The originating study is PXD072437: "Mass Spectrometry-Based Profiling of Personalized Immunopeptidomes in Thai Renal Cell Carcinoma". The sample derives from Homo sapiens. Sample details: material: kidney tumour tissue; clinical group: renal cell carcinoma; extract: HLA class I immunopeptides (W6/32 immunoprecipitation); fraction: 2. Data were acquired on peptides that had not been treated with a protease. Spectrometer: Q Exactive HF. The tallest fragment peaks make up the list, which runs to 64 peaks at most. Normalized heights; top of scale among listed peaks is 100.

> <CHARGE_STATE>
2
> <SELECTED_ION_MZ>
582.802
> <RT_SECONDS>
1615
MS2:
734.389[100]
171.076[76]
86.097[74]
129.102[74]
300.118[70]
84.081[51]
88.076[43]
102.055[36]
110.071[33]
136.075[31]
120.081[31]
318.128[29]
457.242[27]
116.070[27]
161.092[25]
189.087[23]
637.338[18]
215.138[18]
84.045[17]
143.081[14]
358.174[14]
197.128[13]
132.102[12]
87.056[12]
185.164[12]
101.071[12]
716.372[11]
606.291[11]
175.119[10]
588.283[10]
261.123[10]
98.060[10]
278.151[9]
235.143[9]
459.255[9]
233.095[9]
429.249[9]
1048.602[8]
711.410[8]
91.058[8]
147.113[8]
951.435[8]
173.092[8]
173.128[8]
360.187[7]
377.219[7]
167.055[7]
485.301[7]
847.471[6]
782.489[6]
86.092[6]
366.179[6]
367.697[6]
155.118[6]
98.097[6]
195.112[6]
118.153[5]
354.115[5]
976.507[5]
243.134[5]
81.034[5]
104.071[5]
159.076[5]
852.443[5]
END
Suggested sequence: STEIPPYVMK
Probability correct: 99%
Calculated monoisotopic mass: 1163.5896 Da; Explained intensity: 65%; Backbone bonds with an ion: 7 of 9; From protein: TM2 domain-containing protein 3 (TM2D3, Q9BRN9); Organism: Homo sapiens; Residues the ladder does not order: S1-T2, P6-Y7
Annotated peaks: 147.113: y1 | 278.151: y2 | 377.219: y3 | 637.338: y5 | 734.389: y6 | 367.697: y6^2 | 847.471: y7 | 976.507: y8 | 189.087: b2 | 318.128: b3 | 129.102: y1-H2O | 261.123: y2-NH3 | 171.076: b2-H2O | 300.118: b3-H2O | 161.092: a2 | 195.112: internal PP | 215.138: internal EI-CO | 243.134: internal EI | 358.174: internal PPY | 457.242: internal PPYV | 588.283: internal PPYVM | 84.045: immonium E-H2O | 84.081: immonium K-NH3 | 86.097: immonium L/I | 102.055: immonium E | 136.075: immonium Y